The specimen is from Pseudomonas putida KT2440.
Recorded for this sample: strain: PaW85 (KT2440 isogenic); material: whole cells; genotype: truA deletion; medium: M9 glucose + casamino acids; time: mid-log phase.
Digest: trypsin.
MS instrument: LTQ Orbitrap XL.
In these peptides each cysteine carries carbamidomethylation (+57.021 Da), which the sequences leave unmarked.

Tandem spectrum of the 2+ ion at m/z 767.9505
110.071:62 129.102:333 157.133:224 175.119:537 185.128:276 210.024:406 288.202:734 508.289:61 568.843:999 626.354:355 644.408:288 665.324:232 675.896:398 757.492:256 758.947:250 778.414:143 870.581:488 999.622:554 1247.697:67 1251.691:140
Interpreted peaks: 110.071 [imm(H)], 157.133 [a2], 175.119 [y1], 185.128 [b2], 288.202 [y2], 568.843 [y9++], 626.354 [y10++], 644.408 [y5], 665.324 [b6], 675.896 [y11++], 757.492 [y6], 758.947 [precursor-H2O++], 778.414 [b7], 870.581 [y7], 999.622 [y8], 1247.697 [b11]
Top hit: ALVDHELIKVEIR (confidence 0.99)
Mods: none
Formula: C69H119N19O20
Explained intensity: 86%
Cleavages seen: 9 of 12
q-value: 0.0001
Source protein: RNA binding protein (PP_4720, Q88DU9)
Position in protein: 40-52
Organism: Pseudomonas putida
Precursor neutral mass: 1533.886 Da
Order not fixed by the main ion series: A1-L2, K9-E11